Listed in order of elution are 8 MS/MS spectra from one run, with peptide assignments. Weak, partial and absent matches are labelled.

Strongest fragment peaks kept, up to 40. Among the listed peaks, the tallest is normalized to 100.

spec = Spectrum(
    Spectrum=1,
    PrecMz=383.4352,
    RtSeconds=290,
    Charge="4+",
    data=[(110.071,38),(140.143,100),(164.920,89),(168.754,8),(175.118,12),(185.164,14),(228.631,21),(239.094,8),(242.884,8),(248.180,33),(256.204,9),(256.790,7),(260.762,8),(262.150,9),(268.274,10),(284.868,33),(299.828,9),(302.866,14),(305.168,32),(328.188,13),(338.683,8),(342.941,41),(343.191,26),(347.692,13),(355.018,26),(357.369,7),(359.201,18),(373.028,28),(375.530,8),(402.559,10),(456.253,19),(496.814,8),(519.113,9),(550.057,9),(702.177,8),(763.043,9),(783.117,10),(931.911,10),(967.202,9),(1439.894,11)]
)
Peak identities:
m/z 175.118: y1 +R
m/z 262.150: y2 +S
m/z 359.201: y3 +P
m/z 456.253: y4 +P
m/z 228.631: y4^2
m/z 110.071: imm. H
Suggested sequence: [+229.1629]-HM[+15.9949]TRHS[+79.9663]PPSR
Chance of being right: 85%

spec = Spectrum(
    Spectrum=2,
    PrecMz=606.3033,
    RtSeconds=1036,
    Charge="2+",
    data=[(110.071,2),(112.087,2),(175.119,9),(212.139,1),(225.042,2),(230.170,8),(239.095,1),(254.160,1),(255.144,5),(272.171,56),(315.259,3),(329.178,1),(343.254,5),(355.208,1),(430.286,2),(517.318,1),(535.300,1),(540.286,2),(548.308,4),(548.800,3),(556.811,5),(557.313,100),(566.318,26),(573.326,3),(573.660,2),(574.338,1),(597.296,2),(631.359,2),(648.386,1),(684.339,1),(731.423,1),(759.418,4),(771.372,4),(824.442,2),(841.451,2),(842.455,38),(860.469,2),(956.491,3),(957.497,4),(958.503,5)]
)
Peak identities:
m/z 175.119: y1 +R
m/z 272.171: y2 +P
m/z 343.254: b1 +[+229.1629]-L
m/z 430.286: b2 +S
m/z 517.318: b3 +S
m/z 574.338: b4 +G
m/z 631.359: b5 +G
m/z 759.418: b6 +Q
m/z 254.160: y2-H2O
m/z 255.144: y2-NH3
m/z 355.208: y3-H3PO4
m/z 540.286: y5-H3PO4
m/z 684.339: y7-H3PO4
m/z 771.372: y8-H3PO4
m/z 842.455: b7-H3PO4
m/z 315.259: a1
m/z 731.423: a6
m/z 557.313: p-H3PO4^2
m/z 597.296: p-H2O^2
m/z 112.087: imm. R-NH3
m/z 230.170: intact tag
Suggested sequence: [+229.1629]-LSSGGQT[+79.9663]PR
Chance of being right: 99%

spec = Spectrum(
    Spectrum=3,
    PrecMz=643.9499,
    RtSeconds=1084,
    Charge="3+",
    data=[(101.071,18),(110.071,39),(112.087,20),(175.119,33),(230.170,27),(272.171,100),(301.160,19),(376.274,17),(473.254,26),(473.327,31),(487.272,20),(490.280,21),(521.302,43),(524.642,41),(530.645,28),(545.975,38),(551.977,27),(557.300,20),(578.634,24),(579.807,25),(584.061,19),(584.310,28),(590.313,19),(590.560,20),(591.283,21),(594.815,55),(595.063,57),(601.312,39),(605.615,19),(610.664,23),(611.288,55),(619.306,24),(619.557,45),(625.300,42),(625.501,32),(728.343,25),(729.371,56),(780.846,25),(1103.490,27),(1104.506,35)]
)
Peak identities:
m/z 175.119: y1 +R
m/z 272.171: y2 +P
m/z 473.254: b2 +[+229.1629]-DQ
m/z 601.312: b3 +Q
m/z 729.371: b4 +Q
m/z 1104.506: b7 +PYD
m/z 591.283: y5-H3PO4
m/z 728.343: y6-H3PO4
m/z 1103.490: y9-H3PO4
m/z 780.846: b11-H3PO4^2
m/z 611.288: p-H3PO4^3
m/z 101.071: imm. Q
m/z 110.071: imm. H
m/z 112.087: imm. R-NH3
m/z 230.170: intact tag
Suggested sequence: [+229.1629]-DQQQPYDHSYS[+79.9663]PR
Chance of being right: 90%
Next best: [+229.1629]-DQQQPYDHS[+79.9663]YSPR (5%)
These differ only in where the modification sits.

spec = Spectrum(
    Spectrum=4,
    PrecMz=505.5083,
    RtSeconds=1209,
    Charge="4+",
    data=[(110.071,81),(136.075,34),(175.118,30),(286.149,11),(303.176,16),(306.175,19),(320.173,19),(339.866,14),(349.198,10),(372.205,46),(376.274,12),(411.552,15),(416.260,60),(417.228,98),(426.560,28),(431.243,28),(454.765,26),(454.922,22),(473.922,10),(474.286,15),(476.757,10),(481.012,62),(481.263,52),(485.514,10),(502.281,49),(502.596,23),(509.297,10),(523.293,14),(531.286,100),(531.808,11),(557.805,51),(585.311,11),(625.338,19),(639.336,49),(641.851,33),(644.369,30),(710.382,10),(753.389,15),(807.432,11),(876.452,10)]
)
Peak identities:
m/z 175.118: y1 +R
m/z 303.176: y2 +Q
m/z 416.260: y3 +L
m/z 531.286: y4 +D
m/z 644.369: y5 +I
m/z 807.432: y6 +Y
m/z 431.243: b2 +[+229.1629]-SN
m/z 502.281: b3 +A
m/z 639.336: b4 +H
m/z 320.173: b4^2
m/z 454.765: b6^2 +IR
m/z 523.293: b7^2 +H
m/z 349.198: b7^3
m/z 286.149: y2-NH3
m/z 876.452: y7-H3PO4
m/z 585.311: y9-H3PO4^2
m/z 641.851: y10-H3PO4^2
m/z 710.382: y11-H3PO4^2
m/z 557.805: b8-H3PO4^2
m/z 753.389: b11-H3PO4^2
m/z 474.286: a3
m/z 481.012: p-H3PO4^4
m/z 110.071: imm. H
m/z 136.075: imm. Y
m/z 481.263: p-H3PO4^4 M+1
Suggested sequence: [+229.1629]-SNAHIRHS[+79.9663]YIDLQR
Chance of being right: 99%

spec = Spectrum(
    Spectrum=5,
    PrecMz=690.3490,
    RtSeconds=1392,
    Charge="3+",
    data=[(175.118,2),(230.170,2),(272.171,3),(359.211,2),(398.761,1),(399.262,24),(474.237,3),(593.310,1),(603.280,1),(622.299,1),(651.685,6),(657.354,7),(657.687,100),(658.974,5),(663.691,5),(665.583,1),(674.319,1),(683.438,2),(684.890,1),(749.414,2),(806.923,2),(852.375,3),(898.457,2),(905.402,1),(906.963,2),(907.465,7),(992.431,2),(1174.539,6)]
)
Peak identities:
m/z 175.118: y1 +R
m/z 399.262: y5^2
m/z 359.211: b1 +[+229.1629]-E
m/z 474.237: b2 +D
m/z 603.280: b3 +E
m/z 674.319: b4 +A
m/z 905.402: b7 +SSG
m/z 992.431: b8 +S
m/z 683.438: y4-NH3
m/z 684.890: y12-H3PO4^2
m/z 749.414: y13-H3PO4^2
m/z 806.923: y14-H3PO4^2
m/z 1174.539: b10-H3PO4
m/z 657.687: p-H3PO4^3
m/z 230.170: intact tag
Suggested sequence: [+229.1629]-EDEASSGSLS[+79.9663]PPAK[+229.1629]R
Chance of being right: 98%

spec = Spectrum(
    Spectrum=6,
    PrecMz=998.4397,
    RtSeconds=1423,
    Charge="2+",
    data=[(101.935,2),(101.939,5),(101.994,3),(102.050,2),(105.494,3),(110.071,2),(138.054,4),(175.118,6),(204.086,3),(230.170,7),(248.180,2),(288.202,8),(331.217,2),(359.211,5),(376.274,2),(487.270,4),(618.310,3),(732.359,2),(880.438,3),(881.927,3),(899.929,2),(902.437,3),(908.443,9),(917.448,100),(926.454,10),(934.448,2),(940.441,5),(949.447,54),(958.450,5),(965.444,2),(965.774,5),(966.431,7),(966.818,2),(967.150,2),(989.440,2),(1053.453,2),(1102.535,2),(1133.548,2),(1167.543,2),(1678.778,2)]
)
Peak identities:
m/z 175.118: y1 +R
m/z 288.202: y2 +L
m/z 359.211: b1 +[+229.1629]-E
m/z 487.270: b2 +Q
m/z 618.310: b3 +M
m/z 1053.453: b7
m/z 732.359: y8-H3PO4
m/z 1133.548: y12-H3PO4
m/z 1102.535: b8-CH4SO
m/z 331.217: a1
m/z 949.447: p-H3PO4^2
m/z 966.431: p-CH4SO^2
m/z 230.170: intact tag
Suggested sequence: [+229.1629]-EQMM[+15.9949]NSSIS[+79.9663]SGSGSLR
Chance of being right: 30%
Next best: [+229.1629]-EQMM[+15.9949]NSSISSGSGS[+79.9663]LR (25%); [+229.1629]-EQMM[+15.9949]NSSISS[+79.9663]GSGSLR (20%); [+229.1629]-EQMM[+15.9949]NSSISSGS[+79.9663]GSLR (20%)
These differ only in where the modification sits.

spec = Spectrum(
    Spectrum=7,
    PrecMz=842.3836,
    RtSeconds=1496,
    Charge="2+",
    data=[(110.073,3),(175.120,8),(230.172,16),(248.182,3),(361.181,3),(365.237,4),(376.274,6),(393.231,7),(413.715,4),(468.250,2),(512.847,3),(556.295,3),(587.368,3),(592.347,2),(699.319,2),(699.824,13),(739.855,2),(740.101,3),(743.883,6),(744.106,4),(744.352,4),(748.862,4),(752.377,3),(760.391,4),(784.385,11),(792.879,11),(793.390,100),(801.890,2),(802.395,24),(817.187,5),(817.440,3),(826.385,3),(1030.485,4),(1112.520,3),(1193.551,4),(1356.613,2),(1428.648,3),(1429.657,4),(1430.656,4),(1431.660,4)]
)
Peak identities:
m/z 175.120: y1 +R
m/z 361.181: y3 +GE
m/z 760.391: y7
m/z 393.231: b1 +[+229.1629]-Y
m/z 556.295: b2 +Y
m/z 1030.485: y11-H3PO4
m/z 1193.551: y12-H3PO4
m/z 826.385: b6-H3PO4
m/z 1112.520: b9-H3PO4
m/z 365.237: a1
m/z 793.390: p-H3PO4^2
Suggested sequence: [+229.1629]-YYSGGS[+79.9663]TGQIGER
Chance of being right: 60%
Next best: [+229.1629]-YYS[+79.9663]GGSTGQIGER (35%)
These differ only in where the modification sits.

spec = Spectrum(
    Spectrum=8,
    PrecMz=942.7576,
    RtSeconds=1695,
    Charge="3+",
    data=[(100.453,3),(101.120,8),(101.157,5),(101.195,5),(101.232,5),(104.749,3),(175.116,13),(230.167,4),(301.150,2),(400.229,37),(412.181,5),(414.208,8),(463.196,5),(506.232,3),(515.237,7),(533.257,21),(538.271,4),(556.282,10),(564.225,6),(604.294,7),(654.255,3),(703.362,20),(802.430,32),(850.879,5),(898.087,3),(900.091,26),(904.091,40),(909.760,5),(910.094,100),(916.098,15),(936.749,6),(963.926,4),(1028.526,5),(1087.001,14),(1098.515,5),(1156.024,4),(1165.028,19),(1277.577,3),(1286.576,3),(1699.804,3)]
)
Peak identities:
m/z 175.116: y1 +R
m/z 400.229: y3 +PQ
m/z 654.255: y5 +SS[+79.9663]
m/z 463.196: y7^2 +RD
m/z 564.225: y9^2 +SD
m/z 533.257: b3 +[+229.1629]-GMD
m/z 604.294: b4 +A
m/z 703.362: b5 +V
m/z 802.430: b6 +V
m/z 1028.526: b8 +PE
m/z 1699.804: b15
m/z 1087.001: b19^2
m/z 556.282: y5-H3PO4
m/z 414.208: y7-H3PO4^2
m/z 515.237: y9-H3PO4^2
m/z 850.879: y16-H3PO4^2
m/z 963.926: y18-H3PO4^2
m/z 1098.515: y21-H3PO4^2
m/z 1156.024: y22-H3PO4^2
m/z 1165.028: b21-H3PO4^2
m/z 1277.577: b23-H3PO4^2
m/z 910.094: p-H3PO4^3
m/z 936.749: p-H2O^3
m/z 412.181: int. PEGQ
m/z 230.167: intact tag
Suggested sequence: [+229.1629]-GMDAVVPEGQVGSQDSDRDSS[+79.9663]PQR
Chance of being right: 85%

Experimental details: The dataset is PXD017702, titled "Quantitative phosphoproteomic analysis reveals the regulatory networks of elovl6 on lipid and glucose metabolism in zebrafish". Origin (species): Danio rerio. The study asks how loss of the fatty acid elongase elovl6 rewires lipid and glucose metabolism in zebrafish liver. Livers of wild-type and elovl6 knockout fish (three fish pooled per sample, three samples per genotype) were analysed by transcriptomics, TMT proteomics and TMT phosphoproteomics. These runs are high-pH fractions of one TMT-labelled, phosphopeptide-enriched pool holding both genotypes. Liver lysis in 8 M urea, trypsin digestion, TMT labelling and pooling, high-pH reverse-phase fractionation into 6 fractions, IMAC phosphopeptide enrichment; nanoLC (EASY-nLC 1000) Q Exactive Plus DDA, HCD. Sample conditions: material: liver; extract: IMAC phosphopeptide enrichment; tmt mix: wild type and elovl6 knockout livers. Proteins were digested with trypsin. Spectra from Q Exactive Plus, fragmentation method HCD.